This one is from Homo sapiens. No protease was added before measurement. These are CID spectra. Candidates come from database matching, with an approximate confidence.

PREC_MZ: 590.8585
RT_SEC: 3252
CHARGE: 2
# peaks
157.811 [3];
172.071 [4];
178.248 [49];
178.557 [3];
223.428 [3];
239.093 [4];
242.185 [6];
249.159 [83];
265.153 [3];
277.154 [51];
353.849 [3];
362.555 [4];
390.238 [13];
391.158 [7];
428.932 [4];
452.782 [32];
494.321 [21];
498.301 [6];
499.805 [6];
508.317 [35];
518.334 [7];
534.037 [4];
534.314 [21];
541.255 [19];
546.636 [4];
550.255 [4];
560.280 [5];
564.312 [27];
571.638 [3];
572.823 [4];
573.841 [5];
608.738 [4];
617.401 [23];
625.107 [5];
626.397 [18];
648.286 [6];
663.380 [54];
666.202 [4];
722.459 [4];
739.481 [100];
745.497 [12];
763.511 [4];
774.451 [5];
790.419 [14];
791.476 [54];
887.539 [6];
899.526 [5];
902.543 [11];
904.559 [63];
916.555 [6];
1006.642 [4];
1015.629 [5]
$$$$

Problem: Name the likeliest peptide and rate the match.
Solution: LYLKVKGNVF - 99%

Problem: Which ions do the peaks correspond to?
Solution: 172.071 [GN internal], 242.185 [LK internal], 249.159 [a2], 265.153 [y2], 277.154 [b2], 390.238 [b3], 452.782 [y8++], 499.805 [b9-NH3++], 508.317 [b9++], 518.334 [b4], 534.314 [y9++], 564.312 [y5], 617.401 [b5], 663.380 [y6], 745.497 [b6], 774.451 [y7-NH3], 791.476 [y7], 887.539 [y8-NH3], 899.526 [b8-NH3], 904.559 [y8], 916.555 [b8], 1015.629 [b9]

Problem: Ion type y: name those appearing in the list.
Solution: y2, y5, y6, y7, y8 and y9.

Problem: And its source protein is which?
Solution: Large ribosomal subunit protein eL19 (RPL19, P84098), residues 123 to 132.